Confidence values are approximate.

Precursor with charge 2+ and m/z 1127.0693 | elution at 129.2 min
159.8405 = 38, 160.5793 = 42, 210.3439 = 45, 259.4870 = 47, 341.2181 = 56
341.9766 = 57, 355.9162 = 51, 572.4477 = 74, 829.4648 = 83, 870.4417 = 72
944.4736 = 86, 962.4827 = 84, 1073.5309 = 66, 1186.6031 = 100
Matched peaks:
  829.4648 y8+
  870.4417 y16++
  944.4736 y9+
  962.4827 y18++
  1073.5309 y10+
  1186.6031 y11+
Likeliest peptide: SEIPSPQSQLLEDAEANLVGR
Match confidence: 90%
Chemical formula: C95H157N27O36
Monoisotopic mass: 2252.1285 Da
Precursor mass error: -2.0 ppm
Share of listed intensity explained: 55%
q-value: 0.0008
Protein match: Neurabin-1 (PPP1R9A, Q9ULJ8)
Position in protein: 334-354
Taxon: Homo sapiens
Precursor neutral mass: 2252.124 Da
Order not shown by the fragments: S1-I3, P4-S5, P6-L10, A14-R21

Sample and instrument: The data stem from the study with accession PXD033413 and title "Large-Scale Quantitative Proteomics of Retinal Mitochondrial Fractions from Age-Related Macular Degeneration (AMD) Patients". Sample species: Homo sapiens. The protease here was trypsin. The instrument used was Orbitrap Fusion Lumos.